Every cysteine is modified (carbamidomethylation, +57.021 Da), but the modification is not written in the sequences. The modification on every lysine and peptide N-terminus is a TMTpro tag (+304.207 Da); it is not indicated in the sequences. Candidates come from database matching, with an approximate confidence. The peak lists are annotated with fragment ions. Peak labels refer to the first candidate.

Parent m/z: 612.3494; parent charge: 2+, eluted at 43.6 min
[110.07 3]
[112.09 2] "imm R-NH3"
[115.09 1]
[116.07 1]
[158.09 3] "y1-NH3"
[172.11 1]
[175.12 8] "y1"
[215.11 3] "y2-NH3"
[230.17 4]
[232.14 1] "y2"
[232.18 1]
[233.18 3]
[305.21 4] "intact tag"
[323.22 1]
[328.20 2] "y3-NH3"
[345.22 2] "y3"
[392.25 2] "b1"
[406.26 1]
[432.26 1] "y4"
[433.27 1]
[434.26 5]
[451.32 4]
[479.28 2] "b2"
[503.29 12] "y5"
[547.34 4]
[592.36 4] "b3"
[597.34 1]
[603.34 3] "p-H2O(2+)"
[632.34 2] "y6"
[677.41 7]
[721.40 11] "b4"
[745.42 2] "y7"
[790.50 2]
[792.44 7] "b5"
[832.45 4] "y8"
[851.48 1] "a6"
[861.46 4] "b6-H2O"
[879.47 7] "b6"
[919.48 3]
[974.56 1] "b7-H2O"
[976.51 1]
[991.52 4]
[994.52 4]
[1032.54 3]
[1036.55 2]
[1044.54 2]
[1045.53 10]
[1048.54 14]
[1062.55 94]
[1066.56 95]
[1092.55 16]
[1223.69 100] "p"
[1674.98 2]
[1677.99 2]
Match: SSLEASLGR
Est. probability: 0.99
Also possible: none close
Elemental formula: C45[13C]7H91N13[15N]2O18
Bond coverage: 8 of 8
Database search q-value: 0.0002
Species: Rattus norvegicus
Observed mass: 1222.684 Da
Stretches of unproven order: none

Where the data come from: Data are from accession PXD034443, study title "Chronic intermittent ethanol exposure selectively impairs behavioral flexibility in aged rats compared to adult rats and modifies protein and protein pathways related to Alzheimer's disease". organism=Rattus norvegicus. Experimental condition: material: hippocampus; time: aged (70 weeks old at start); tmt mix: ethanol gavage and water gavage rats; fraction: 22. The digestion used trypsin. Acquisition was done on Q Exactive HF.